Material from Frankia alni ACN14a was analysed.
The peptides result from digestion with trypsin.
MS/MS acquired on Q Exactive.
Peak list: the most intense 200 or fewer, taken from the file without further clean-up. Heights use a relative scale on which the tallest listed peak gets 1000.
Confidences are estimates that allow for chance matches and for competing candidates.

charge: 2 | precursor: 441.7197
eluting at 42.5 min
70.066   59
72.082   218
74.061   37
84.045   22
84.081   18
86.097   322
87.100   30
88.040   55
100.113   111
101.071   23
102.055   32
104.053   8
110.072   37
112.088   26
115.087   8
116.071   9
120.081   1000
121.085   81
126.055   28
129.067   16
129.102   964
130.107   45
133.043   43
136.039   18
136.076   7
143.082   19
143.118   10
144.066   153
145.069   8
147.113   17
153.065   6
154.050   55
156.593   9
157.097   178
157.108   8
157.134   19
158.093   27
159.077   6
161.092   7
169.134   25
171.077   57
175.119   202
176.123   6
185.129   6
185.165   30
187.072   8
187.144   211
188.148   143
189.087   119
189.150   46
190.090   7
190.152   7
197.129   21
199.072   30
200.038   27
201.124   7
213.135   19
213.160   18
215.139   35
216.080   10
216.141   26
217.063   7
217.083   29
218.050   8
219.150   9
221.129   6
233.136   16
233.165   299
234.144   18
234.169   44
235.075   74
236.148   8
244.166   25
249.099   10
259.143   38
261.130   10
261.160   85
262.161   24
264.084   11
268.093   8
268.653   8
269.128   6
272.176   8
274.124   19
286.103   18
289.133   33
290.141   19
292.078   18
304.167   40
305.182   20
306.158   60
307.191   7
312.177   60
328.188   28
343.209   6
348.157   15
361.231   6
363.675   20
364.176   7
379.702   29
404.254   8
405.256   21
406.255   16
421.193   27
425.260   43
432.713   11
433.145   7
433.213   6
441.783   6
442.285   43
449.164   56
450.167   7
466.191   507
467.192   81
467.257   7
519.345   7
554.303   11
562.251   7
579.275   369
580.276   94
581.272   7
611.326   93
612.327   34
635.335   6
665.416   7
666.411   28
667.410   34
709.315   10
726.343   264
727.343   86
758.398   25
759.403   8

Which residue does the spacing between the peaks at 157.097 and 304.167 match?
The gap amounts to 147.070; the matching residue is phenylalanine (F) at residue mass 147.068.

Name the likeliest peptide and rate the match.
GVFLC(+57.02)MR
Match confidence: 99%

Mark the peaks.
imm. V 72.08, imm. L/I 86.10, imm. L/I 13C 87.10, imm. M 104.05, imm. R-17 112.09, imm. F 120.08, imm. F 13C 121.09, a2 129.10, a2 13C 130.11, imm. C(cam) 133.04, b2 157.10, y1-18 157.11, y1-17 158.09, y1 175.12, y1 13C 176.12, FL-28 internal 233.17, FL-28 internal 13C 234.17, FL internal 261.16, FL internal 13C 262.16, C(+57.02)M-28 internal 264.08, LC(+57.02) internal 274.12, y2-17 289.13, y4^2 290.14, C(+57.02)M internal 292.08, b3 304.17, y2 306.16, y5^2 363.68, y5^2 13C 364.18, FLC(+57.02) internal 421.19, precursor-18^2 432.71, precursor-18^2 13C 433.21, y3-17 449.16, y3-17 13C 450.17, y3 466.19, y3 13C 467.19, y4-17 562.25, y4 579.28, y4 13C 580.28, y5-17 709.32, y5 726.34, y5 13C 727.34
Apparently also in the isolation window: DTSM(+15.99)LFGELHR/3 at m/z 441.21, with b2 217.08, y2 312.18, y3 425.26, y4 554.30, y5 611.33, y6 758.40